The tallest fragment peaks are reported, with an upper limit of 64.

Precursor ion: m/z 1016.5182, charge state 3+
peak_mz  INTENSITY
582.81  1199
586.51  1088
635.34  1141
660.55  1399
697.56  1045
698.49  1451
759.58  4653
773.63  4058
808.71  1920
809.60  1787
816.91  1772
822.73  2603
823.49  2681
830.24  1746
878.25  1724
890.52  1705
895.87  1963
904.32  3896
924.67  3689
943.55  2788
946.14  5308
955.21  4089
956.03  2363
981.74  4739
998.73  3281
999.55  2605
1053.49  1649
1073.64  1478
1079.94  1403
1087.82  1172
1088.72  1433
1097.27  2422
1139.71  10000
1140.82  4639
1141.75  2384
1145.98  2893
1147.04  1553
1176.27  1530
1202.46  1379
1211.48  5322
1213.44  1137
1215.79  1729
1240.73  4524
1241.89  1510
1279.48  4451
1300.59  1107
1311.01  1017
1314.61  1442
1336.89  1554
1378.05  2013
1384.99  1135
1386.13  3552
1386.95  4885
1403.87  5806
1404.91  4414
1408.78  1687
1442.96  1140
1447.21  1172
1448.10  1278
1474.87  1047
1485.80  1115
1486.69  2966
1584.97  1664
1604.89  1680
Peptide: YIVDK[+8.0142]EVSMGYDHVYTPVLANVDLYK[+8.0142] (99%)
Mods: a heavy SILAC label on K5 and a heavy SILAC label on K26; Calculated mass: 3046.5333 Da; Precursor mass error: -0.2 ppm; Matched intensity: 54%; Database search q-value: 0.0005; Protein match: Threonine--tRNA ligase (thrS, A6QHL6); Neutral mass: 3046.533 Da; Order not fixed by the main ion series: E6-V7, S8-M9, G10-Y11, P17-V18, L19-A20, N21-Y25
Annotated peaks: 759.58 [y(6)], 943.55 [y(8)], 1139.71 [y(10)], 1240.73 [y(11)], 1403.87 [y(12)], 878.25 [y(15)(2+)], 1097.27 [y(19)(2+)], 1211.48 [y(21)(2+)], 1279.48 [y(22)(2+)], 1336.89 [y(23)(2+)], 1386.13 [y(24)(2+)], 924.67 [y(24)(3+)], 1442.96 [y(25)(2+)], 1073.64 [b(9)], 1408.78 [b(12)], 773.63 [b(13)(2+)], 904.32 [b(15)(2+)], 955.21 [b(16)(2+)], 1447.21 [b(25)(2+)], 1485.80 [y(13)-NH3], 946.14 [b(16)-H2O(2+)], 1053.49 [y(18)(2+) or b(18)(2+)], 1140.82 [y(10) 13C], 1241.89 [y(11) 13C], 1404.91 [y(12) 13C]

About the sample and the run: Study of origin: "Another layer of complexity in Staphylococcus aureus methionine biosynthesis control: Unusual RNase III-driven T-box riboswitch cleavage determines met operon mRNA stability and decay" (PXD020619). Sampled organism(s): Staphylococcus aureus subsp. aureus str. Newman. Experimental condition: strain: Newman; material: cells; medium: chemically defined medium without methionine; treatment: methionine addition after methionine deprivation; dose: 10 mM methionine. Digestion enzyme: trypsin. Fragments were measured at unit resolution, so match them within 0.5 m/z.